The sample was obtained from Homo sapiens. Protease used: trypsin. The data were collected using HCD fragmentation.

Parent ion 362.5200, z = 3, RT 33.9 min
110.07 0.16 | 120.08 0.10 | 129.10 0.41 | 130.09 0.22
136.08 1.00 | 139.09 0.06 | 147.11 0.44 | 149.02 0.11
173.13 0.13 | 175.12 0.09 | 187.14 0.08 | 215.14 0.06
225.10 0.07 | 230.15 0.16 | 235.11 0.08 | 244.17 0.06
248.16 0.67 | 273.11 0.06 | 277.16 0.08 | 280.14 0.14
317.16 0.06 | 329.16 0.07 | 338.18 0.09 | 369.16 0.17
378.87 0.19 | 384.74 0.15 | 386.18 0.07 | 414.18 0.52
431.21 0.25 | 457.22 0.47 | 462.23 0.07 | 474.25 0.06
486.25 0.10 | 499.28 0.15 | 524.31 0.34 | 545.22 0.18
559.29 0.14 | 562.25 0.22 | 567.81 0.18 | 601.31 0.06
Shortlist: {"KGMNMYLTK": 0.99}
Mods: none; Mass error: -2.5 ppm; Matched intensity: 62%; Observed mass: 1084.538 Da; Residues the ladder does not order: K1-M3, Y6-L7
Fragment matches: 147.11 is y1 | 248.16 is y2 | 524.31 is y4 | 317.16 is b3 | 431.21 is b4 | 562.25 is b5 | 129.10 is y1-H2O | 130.09 is y1-NH3 | 230.15 is y2-H2O | 414.18 is b4-NH3 | 545.22 is b5-NH3 | 273.11 is b5-NH3^2 | 187.14 is int. LT-CO | 215.14 is int. LT | 277.16 is int. YL | 136.08 is immonium Y